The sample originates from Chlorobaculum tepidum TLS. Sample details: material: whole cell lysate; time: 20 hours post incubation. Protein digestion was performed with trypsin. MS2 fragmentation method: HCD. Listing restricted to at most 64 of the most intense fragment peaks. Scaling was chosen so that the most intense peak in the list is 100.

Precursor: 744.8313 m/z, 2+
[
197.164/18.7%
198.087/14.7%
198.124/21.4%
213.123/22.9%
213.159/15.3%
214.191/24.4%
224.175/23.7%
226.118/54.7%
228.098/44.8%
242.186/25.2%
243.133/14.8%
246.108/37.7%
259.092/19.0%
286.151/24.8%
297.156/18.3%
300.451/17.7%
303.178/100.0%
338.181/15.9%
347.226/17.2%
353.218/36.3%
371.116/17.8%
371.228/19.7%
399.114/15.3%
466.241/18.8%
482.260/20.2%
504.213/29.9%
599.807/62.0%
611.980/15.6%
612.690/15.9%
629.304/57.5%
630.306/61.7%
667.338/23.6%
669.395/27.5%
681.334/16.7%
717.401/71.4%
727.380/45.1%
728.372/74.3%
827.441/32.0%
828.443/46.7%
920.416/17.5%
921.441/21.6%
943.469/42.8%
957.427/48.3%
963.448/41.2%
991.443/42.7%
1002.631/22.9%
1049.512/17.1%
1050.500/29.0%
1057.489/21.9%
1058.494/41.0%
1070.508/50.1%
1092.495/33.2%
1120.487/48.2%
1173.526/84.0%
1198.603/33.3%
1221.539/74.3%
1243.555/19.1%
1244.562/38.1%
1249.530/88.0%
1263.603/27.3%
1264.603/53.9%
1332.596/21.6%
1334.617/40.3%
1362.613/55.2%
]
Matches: {"TGSADDDVVYQYR": "90%"}
Formula: C63H93N17O25; Mass error: -3.2 ppm; Share of listed intensity explained: 14%; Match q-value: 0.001; Observed mass: 1487.648 Da; Specificity: one end was not made by the enzyme; Residues whose order the peaks leave open: T1-S3, A4-D5, Y12-R13
Assignments: y5 = 728.372; y4 = 629.304; b3-18 = 228.098; b3 = 246.108; y6 = 827.441; y8 = 1057.489; y10 = 1243.555; y3 = 466.241; y2 = 338.181